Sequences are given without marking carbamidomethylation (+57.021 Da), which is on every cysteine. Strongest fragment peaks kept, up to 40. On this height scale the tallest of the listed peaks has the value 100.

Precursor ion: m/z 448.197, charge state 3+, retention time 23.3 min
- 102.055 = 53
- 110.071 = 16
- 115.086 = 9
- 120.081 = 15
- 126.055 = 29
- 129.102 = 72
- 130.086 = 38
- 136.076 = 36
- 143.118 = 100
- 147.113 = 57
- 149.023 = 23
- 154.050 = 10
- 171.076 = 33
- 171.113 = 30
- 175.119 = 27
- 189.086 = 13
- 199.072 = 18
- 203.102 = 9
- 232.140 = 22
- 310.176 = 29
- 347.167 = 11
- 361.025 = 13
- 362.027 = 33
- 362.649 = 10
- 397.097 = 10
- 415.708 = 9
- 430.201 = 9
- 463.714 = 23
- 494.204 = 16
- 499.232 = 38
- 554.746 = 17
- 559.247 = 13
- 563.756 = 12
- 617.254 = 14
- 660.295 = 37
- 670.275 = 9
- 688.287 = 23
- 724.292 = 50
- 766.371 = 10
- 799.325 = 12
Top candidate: ESEASREDEYK (high)
Mods: none
Elemental formula: C54H83N15O25
Theoretical neutral mass: 1341.5685 Da
Matched intensity: 44%
Backbone bonds with an ion: 6 of 10
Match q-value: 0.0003
From protein: Protein phosphatase 1 regulatory subunit 12A (Ppp1r12a, Q9DBR7)
Location: 743-753
Organism: Mus musculus
Residues the ladder does not order: E1-S2, S5-R6, E7-E9
Assignments: 102.055 is a1 | 129.102 is y1-18 | 130.086 is y1-17 | 136.076 is immonium Y | 147.113 is y1 | 189.086 is a2 | 199.072 is b2-18 | 310.176 is y2 | 463.714 is y7^2 | 499.232 is y8^2 | 554.746 is y9-18^2 | 563.756 is y9^2 | 660.295 is b6

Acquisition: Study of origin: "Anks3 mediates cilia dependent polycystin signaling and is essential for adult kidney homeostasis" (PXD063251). Biological source: Mus musculus. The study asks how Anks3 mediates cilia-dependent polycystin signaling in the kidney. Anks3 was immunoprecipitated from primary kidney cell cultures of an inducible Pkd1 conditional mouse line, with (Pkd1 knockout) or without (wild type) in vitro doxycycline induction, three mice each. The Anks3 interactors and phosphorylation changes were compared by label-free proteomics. Sample conditions: strain: Pkd1 flox/flox; Pax8rtTA; TetOCre; material: primary kidney cell culture; extract: anti-Anks3 immunoprecipitate, 75 kDa gel band. Digested with trypsin. Mass spectrometer used: Q Exactive Plus.